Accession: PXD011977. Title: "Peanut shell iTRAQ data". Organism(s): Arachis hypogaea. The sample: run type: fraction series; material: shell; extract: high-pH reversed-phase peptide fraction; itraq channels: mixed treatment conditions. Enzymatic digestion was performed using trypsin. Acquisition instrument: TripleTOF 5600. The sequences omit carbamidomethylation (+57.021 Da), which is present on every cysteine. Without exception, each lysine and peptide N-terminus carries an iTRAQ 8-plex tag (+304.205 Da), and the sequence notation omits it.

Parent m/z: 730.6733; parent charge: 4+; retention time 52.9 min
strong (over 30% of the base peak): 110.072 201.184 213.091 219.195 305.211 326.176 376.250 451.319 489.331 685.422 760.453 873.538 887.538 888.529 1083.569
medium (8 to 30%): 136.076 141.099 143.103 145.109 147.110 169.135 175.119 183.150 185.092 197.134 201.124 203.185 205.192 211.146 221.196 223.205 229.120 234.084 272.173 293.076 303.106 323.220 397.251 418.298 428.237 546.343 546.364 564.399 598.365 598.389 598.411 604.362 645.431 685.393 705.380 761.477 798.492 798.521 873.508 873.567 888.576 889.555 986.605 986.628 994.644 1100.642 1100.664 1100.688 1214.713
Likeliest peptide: AIGVDLLNNPDLVATDPVISFK
ID confidence: high
Modified residues: only the fixed ones
Molecular formula: C119[13C]14H219N31[15N]2O39
Intensity explained: 36%
Cleavages seen: 13 of 21
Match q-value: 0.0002
Measured neutral mass: 2918.664 Da
Assigned peaks: whole tag = 305.211; b1 = 376.250; y1 = 451.319; b2 = 489.331; b3 = 546.364; y2 = 598.389; b4 = 645.431; y3 = 685.422; b5 = 760.453; y4 = 798.492; b6 = 873.538; b7 = 986.628; b8 = 1100.664; b9 = 1214.713